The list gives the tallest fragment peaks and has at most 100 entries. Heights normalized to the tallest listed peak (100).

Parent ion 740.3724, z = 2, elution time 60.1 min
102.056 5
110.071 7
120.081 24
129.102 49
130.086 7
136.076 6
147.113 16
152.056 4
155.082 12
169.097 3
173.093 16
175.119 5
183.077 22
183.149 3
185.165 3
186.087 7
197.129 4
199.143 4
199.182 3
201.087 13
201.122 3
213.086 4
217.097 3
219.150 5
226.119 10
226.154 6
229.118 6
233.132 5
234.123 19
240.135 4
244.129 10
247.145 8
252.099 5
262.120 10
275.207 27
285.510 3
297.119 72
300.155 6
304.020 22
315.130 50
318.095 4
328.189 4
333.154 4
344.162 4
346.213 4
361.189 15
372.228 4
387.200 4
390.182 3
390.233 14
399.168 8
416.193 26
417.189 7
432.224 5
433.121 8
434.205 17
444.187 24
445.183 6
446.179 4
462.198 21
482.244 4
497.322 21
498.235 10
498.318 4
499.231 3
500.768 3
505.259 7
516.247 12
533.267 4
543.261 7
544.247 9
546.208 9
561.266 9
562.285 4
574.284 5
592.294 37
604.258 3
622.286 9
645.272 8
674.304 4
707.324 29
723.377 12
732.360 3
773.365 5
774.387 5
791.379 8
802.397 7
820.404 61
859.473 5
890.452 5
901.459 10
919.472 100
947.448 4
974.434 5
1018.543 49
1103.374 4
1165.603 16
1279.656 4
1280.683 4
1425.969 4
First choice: EANFVVLDSDDKK
Estimated confidence: near certain
Not ruled out: -
Mods: none
Theoretical neutral mass: 1478.7253 Da
Backbone bonds with an ion: 11 of 12
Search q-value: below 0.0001
Assignments: a1 102.056 | immonium F 120.081 | y1-H2O 129.102 | y1-NH3 130.086 | y1 147.113 | a2 173.093 | b2-H2O 183.077 | internal-AN 186.087 | internal-VV 199.143 | b2 201.087 | internal-LD-CO 201.122 | internal-FV-CO 219.150 | internal-LD 229.118 | internal-NF-CO 234.123 | internal-DK 244.129 | internal-FV 247.145 | internal-NF 262.120 | y2 275.207 | b3-H2O 297.119 | b3 315.130 | internal-DSD 318.095 | internal-VLD 328.189 | internal-ANF 333.154 | internal-FVV 346.213 | internal-NFV 361.189 | y3-H2O 372.228 | y3 390.233 | internal-ANFV 432.224 | internal-DSDD 433.121 | a4 434.205 | b4-H2O 444.187 | b4 462.198 | y9-H2O++ 500.768 | y4 505.259 | b5-H2O 543.261 | b5-NH3 544.247 | b5 561.266 | y5-H2O 574.284 | y5 592.294 | y6 707.324 | y7-H2O 802.397 | y7 820.404 | y8-H2O 901.459 | y8 919.472 | y9 1018.543 | y10 1165.603 | y11 1279.656

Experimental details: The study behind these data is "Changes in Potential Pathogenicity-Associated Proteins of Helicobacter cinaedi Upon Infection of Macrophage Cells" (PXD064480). Sampled organism(s): Helicobacter cinaedi CCUG 18818 = ATCC BAA-847. Cleaved with trypsin. What were the spectra measured on? Q Exactive HF.